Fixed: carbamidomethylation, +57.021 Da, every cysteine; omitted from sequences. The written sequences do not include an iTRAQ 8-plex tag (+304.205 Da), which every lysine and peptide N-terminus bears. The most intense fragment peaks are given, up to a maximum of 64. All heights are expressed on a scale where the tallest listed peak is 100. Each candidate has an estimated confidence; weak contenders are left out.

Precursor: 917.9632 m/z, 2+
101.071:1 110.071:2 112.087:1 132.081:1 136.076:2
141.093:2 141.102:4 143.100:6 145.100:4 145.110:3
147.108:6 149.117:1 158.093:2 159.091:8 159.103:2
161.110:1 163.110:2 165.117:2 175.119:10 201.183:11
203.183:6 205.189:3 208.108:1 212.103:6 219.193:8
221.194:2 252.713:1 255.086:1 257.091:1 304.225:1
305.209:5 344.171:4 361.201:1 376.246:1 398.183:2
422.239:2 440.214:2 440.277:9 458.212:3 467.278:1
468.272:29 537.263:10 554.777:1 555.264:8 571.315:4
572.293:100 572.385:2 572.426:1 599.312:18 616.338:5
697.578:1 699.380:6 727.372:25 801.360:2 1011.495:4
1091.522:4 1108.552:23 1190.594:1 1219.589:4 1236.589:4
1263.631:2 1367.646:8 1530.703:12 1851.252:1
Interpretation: YMQPPLNDPNWR
Chance of being right: 99%
Runners-up: none close
Monoisotopic mass: 1833.9139 Da
Mass error: -1.1 ppm
Bonds covered: 8 of 11
Measured neutral mass: 1833.912 Da
Order not shown by the fragments: P5-L6, N7-D8, P9-N10
Peak labels: 101.071 imm Q; 112.087 imm R-NH3; 136.076 imm Y; 158.093 y1-NH3; 159.091 imm W; 175.119 y1; 212.103 int PN; 305.209 tag ion; 344.171 y2-NH3; 361.201 y2; 398.183 int PNW; 422.239 int PPLN; 440.214 int PLND; 440.277 a1; 458.212 y3-NH3; 468.272 b1; 537.263 int PPLND; 554.777 y9++; 555.264 y4-NH3; 571.315 a2; 572.293 y4; 599.312 b2; 699.380 a3; 727.372 b3; 801.360 y6; 1011.495 y8; 1091.522 y9-NH3; 1108.552 y9; 1219.589 y10-NH3; 1236.589 y10; 1263.631 b8; 1367.646 y11

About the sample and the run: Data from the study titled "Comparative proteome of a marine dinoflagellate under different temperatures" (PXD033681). Species sampled: Prorocentrum donghaiense. The sample was digested using trypsin. Fragmentation was carried out by HCD, with Q Exactive as the instrument.